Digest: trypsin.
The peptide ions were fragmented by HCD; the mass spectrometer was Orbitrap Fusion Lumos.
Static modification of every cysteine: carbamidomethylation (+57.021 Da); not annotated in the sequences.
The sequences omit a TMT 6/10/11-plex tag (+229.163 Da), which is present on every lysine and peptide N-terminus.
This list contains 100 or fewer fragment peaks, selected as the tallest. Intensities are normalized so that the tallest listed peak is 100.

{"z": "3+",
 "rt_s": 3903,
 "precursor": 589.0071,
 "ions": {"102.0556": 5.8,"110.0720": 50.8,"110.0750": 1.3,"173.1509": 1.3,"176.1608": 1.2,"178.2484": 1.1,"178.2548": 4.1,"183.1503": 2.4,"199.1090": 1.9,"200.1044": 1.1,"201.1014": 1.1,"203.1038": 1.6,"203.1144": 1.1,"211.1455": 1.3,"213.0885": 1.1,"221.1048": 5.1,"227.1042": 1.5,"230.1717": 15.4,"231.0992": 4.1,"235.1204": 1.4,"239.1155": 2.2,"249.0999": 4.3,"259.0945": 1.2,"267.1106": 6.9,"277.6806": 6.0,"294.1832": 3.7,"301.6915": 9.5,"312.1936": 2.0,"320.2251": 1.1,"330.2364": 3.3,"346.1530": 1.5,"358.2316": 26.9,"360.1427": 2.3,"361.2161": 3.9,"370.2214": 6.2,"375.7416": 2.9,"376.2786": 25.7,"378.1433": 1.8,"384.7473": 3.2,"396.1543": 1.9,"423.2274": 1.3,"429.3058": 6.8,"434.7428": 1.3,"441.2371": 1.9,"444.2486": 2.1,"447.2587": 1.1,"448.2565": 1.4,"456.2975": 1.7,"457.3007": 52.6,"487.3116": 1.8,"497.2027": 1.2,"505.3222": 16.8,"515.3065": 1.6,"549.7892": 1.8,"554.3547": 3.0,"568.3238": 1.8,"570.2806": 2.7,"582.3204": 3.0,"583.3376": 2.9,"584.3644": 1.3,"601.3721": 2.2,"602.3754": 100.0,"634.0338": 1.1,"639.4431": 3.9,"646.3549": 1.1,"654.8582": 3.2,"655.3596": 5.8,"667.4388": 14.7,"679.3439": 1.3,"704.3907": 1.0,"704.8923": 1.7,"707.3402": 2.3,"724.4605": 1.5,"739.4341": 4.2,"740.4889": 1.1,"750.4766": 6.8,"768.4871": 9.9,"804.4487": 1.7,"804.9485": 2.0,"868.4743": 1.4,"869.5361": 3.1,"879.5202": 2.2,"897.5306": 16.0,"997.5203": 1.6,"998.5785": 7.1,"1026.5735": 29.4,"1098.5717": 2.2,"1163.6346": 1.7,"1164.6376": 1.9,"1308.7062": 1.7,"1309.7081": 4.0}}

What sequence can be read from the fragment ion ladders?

Taking the precursor at m/z 589.0071 with its charge of 3+, we get a neutral mass of 1763.999 Da.

y series | from C-terminus | start H2O + H+ (19.018):
y1 376.2786: +357.2608 = K(+229.16)
y2 505.3222: +129.0436 = E
y3 602.3754: +97.0532 = P
y4 739.4341: +137.0587 = H
y5 868.4743: +129.0402 = E
y6 997.5203: +129.0460 = E
y7 1098.5717: +101.0514 = T
y9 1308.7062: +210.1345 = a mass that would fit L/I + P
Beyond the last y ion, up to the whole peptide (MH+): 456.30 = a mass that would fit A + R, or L/I + N, or Q + V, after taking off the terminal +229.16

From a start of one proton (1.007), the b ions read from the N-terminal end:
b1 358.2316: +357.2243 = Q with the terminal +229.16
b2 457.3007: +99.0691 = V
b3 554.3547: +97.0540 = P
b4 667.4388: +113.0841 = L/I
b5 768.4871: +101.0483 = T
b6 897.5306: +129.0435 = E
b7 1026.5735: +129.0429 = E
b8 1163.6346: +137.0611 = H
Remaining mass between the last b ion and MH+ - H2O: 583.36 = an unread stretch

Peptide: QVPITEEHPEK | calculated mass: 1763.982 Da. The steps do not tell L from I, so the letters chosen there are not shown by the ladders.

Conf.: very strong, 99%
Peak identities: 102.0556 (imm E), 110.0720 (imm H), 183.1503 (int. PI-CO), 199.1090 (int. PE-CO), 203.1038 (int. TE-CO), 211.1455 (int. PI), 213.0885 (int. TE-H2O), 227.1042 (int. PE), 230.1717 (cleaved tag), 231.0992 (int. TE), 235.1204 (int. HP), 239.1155 (int. EH-CO), 249.0999 (int. EH-H2O), 259.0945 (int. EE), 267.1106 (int. EH), 294.1832 (int. PIT-H2O), 301.6915 (y3++), 312.1936 (int. PIT), 330.2364 (a1), 358.2316 (b1), 360.1427 (int. TEE), 361.2161 (y4-H2O++), 370.2214 (y4++), 376.2786 (y1), 378.1433 (int. EEH-H2O), 396.1543 (int. EEH), 429.3058 (a2), 434.7428 (y5++), 441.2371 (int. PITE), 457.3007 (b2), 487.3116 (y2-H2O), 497.2027 (int. TEEH), 505.3222 (y2), 549.7892 (y7++), 554.3547 (b3), 570.2806 (int. PITEE), 582.3204 (b8++), 584.3644 (y3-H2O), 602.3754 (y3), 639.4431 (a4), 654.8582 (y9++), 667.4388 (b4), 704.3907 (y10++), 707.3402 (int. PITEEH), 739.4341 (y4), 740.4889 (a5), 750.4766 (b5-H2O), 768.4871 (b5), 868.4743 (y5), 869.5361 (a6), 879.5202 (b6-H2O), 897.5306 (b6), 997.5203 (y6), 998.5785 (a7), 1026.5735 (b7), 1098.5717 (y7), 1163.6346 (b8), 1164.6376 (b8 isotope), 1308.7062 (y9)